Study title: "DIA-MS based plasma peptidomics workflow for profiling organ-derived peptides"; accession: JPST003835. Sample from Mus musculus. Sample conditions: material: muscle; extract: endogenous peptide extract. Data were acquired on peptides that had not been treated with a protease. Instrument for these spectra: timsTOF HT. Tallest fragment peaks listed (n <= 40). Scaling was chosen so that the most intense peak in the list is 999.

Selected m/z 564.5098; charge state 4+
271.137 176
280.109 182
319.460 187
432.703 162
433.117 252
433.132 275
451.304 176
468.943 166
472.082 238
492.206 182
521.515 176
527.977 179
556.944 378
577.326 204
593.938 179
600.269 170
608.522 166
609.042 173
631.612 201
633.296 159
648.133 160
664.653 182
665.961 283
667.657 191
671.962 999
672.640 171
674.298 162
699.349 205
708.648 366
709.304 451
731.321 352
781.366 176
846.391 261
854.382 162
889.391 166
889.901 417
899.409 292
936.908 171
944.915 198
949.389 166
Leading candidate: LQSEETVRESFSMGSRGHMS
P(correct): 90%
PTMs: none
Error: -0.3 ppm
Bonds covered: 5 of 19
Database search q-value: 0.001
From protein: Seminal vesicle secretory protein 4 (Svs4, P18419)
Residues: 29-48
Organism: Mus musculus
Observed mass: 2254.010 Da
Order not shown by the fragments: L1-Q2, S3-E4, E5-F11, S12-M13, S15-S20
Identified fragments: 671.962 is y18³⁺, 674.298 is y6, 731.321 is y7, 899.409 is y16²⁺, 949.389 is y9